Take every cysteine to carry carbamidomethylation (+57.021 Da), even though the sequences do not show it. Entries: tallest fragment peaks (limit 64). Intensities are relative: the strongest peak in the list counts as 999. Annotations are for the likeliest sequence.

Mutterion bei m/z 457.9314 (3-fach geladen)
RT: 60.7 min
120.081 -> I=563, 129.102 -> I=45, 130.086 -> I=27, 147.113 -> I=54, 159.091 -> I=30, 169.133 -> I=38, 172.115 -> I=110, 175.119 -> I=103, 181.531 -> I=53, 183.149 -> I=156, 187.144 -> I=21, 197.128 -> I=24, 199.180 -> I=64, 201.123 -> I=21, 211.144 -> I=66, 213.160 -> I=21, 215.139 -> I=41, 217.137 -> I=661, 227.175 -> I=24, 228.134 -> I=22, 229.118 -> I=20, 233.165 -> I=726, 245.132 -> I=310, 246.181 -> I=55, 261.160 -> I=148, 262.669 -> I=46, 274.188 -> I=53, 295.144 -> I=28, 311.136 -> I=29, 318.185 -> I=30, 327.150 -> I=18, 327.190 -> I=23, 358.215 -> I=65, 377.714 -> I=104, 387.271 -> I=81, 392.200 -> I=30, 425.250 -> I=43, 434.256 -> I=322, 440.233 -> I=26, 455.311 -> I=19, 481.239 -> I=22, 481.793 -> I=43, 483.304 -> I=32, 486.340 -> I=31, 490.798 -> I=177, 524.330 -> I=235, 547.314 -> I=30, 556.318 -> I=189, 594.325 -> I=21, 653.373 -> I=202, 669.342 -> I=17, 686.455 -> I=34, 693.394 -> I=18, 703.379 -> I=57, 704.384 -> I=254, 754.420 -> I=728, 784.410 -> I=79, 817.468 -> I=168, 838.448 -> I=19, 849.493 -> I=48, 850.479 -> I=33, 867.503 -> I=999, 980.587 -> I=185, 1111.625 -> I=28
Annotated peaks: 175.119 [y1] | 274.188 [y2] | 387.271 [y3] | 524.330 [y4] | 262.669 [y4 2+] | 653.373 [y5] | 327.190 [y5 2+] | 754.420 [y6] | 377.714 [y6 2+] | 867.503 [y7] | 434.256 [y7 2+] | 980.587 [y8] | 490.798 [y8 2+] | 1111.625 [y9] | 556.318 [y9 2+] | 261.160 [b2] | 392.200 [b3] | 318.185 [y5-H2O 2+] | 849.493 [y7-H2O] | 850.479 [y7-NH3] | 425.250 [y7-H2O 2+] | 481.793 [y8-H2O 2+] | 547.314 [y9-H2O 2+] | 233.165 [a2] | 187.144 [internal-LT-CO] | 197.128 [internal-LT-H2O] | 199.180 [internal-IL-CO] | 213.160 [internal-LV] | 215.139 [internal-LT] | 217.137 [internal-IM-CO] | 227.175 [internal-IL] | 245.132 [internal-IM] | 358.215 [internal-IMI] | 481.239 [internal-LTEH] | 120.081 [F immonium]
Suggested sequence: FIMILTEHLVR
Assignment confidence: 0.99
Other candidates: nothing close
Modified residues: none | Precursor error: -1.5 ppm | Share of listed intensity explained: 81% | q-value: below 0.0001 | Protein match: Nuclear cap-binding protein subunit 1 (NCBP1, Q09161) | Location: 717-727 | Species: Homo sapiens

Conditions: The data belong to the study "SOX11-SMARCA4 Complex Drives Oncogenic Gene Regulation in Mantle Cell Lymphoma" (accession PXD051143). The biological material was derived from Homo sapiens. Experimental condition: strain: JVM2; material: nuclear protein extract; genotype: BioID2-SOX11 fusion; treatment: doxycycline 0.1 ug/mL and biotin 50 uM; time: 24 h; extract: streptavidin pull-down of biotinylated proteins. Digestion was done with trypsin. Mass spectrometer Orbitrap Fusion Lumos, fragmentation HCD.